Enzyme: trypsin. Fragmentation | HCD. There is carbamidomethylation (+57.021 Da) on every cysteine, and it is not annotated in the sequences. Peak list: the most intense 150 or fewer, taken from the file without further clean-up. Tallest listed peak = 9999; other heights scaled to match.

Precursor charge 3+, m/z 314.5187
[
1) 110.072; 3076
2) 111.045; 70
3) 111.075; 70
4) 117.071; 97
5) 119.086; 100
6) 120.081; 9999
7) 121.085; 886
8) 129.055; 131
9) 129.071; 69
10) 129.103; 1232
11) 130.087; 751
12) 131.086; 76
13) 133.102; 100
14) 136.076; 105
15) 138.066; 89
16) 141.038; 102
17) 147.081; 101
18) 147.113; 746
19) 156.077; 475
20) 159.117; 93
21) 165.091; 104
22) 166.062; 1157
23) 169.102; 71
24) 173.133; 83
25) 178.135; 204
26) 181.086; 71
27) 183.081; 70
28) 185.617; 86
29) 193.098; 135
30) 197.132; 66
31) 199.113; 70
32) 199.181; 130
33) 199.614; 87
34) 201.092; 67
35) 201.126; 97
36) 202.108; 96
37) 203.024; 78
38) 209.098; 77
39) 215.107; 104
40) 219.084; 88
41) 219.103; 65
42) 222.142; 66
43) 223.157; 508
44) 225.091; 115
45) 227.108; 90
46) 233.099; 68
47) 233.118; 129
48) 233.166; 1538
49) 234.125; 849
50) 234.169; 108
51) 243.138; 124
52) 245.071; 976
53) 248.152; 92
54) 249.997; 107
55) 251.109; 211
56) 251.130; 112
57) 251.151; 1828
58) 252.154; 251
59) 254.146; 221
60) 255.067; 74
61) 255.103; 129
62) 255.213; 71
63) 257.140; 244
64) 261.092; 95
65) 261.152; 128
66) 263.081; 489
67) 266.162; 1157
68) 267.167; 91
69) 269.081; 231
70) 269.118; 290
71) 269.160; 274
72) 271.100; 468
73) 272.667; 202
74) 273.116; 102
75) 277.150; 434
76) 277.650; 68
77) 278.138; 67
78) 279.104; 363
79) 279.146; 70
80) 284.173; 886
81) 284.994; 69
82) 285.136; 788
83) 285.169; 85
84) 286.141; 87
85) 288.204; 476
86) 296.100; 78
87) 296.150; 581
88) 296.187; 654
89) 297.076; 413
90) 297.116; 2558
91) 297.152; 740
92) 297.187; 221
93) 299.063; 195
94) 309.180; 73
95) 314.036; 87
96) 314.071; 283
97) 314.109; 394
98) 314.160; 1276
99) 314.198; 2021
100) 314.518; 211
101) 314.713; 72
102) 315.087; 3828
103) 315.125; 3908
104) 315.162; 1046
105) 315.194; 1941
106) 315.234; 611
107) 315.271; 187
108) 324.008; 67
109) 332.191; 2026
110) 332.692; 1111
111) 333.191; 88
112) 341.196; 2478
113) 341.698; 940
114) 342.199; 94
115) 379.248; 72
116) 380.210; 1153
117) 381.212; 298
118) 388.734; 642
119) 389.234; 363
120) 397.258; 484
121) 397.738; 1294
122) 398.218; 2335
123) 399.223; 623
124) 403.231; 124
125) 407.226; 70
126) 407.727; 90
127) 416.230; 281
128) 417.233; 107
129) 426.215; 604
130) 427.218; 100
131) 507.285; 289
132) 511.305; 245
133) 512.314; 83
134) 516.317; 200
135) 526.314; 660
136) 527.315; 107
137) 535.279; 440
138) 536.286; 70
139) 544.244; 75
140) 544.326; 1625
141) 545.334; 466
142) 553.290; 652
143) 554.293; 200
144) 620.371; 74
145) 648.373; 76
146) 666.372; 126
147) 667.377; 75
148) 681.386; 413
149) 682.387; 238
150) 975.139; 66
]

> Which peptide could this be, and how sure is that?
FIHFLHK
ID confidence: 0.99
Could also be: none close

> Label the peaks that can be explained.
147.113: y1, 284.173: y2, 397.258: y3, 544.326: y4, 272.667: y4²⁺, 681.386: y5, 341.196: y5²⁺, 397.738: y6²⁺, 398.218: b3, 199.614: b3²⁺, 129.103: y1-H2O, 130.087: y1-NH3, 266.162: y2-H2O, 379.248: y3-H2O, 526.314: y4-H2O, 380.210: b3-H2O, 233.166: a2, 314.518: precursor³⁺, 223.157: int. IH-CO, 251.151: int. IH, 257.140: int. HF-CO, 285.136: int. HF, 511.305: int. IHFL, 535.279: int. HFLH, 110.072: Imm-H, 120.081: Imm-F, 111.075: Imm-H 13C, 121.085: Imm-F 13C, 234.169: a2 13C, 252.154: int. IH 13C, 267.167: y2-H2O 13C, 286.141: int. HF 13C, 341.698: y5²⁺ 13C, 342.199: y5²⁺ 13C2, 381.212: b3-H2O 13C, 399.223: b3 13C, 527.315: y4-H2O 13C, 536.286: int. HFLH 13C, 545.334: y4 13C, 682.387: y5 13C

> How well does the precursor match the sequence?
Taking 314.5167 as the calculated m/z, the error equals +6.3 ppm.

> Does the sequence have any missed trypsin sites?
Zero missed sites.

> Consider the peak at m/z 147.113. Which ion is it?
m/z 147.113 is labelled y1, which refers to the last residue (K), charge 1+.

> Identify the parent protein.
F-box only protein 50 (NCCRP1, Q6ZVX7), residues 243 to 249.